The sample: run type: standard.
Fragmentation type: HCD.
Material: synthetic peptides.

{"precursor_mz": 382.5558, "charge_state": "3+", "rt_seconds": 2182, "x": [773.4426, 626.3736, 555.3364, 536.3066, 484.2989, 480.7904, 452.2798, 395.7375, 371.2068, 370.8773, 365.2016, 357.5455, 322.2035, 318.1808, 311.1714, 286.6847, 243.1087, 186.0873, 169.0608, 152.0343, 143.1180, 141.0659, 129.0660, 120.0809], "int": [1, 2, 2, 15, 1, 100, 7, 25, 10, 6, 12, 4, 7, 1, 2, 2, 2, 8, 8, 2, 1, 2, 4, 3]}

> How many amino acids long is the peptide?
It contains 11 residues.

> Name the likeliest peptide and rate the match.
* GQGLFAALRGR | 99%

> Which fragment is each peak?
[(286.6847, "y_5^2+"), (322.2035, "y_6^2+"), (395.7375, "y_7^2+"), (452.2798, "y_8^2+"), (480.7904, "y_9^2+"), (186.0873, "b_2"), (243.1087, "b_3"), (484.2989, "y_4-NH3"), (555.3364, "y_5-NH3"), (626.3736, "y_6-NH3"), (773.4426, "y_7-NH3"), (536.3066, "y_10-NH3^2+"), (169.0608, "b_2-NH3"), (318.1808, "GLF internal"), (120.0809, "imm(F)")]

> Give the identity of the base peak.
The annotation at m/z 480.7904 is y_9^2+, which stands for the last 9 residues (GLFAALRGR), charge 2+.

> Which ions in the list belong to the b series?
b2 and b3.

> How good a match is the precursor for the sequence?
The error is -0.8 ppm relative to the theoretical m/z of 382.5561.

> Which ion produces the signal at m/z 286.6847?
Ion y_5^2+ is the peak at m/z 286.6847: the last 5 residues (ALRGR), charge 2+.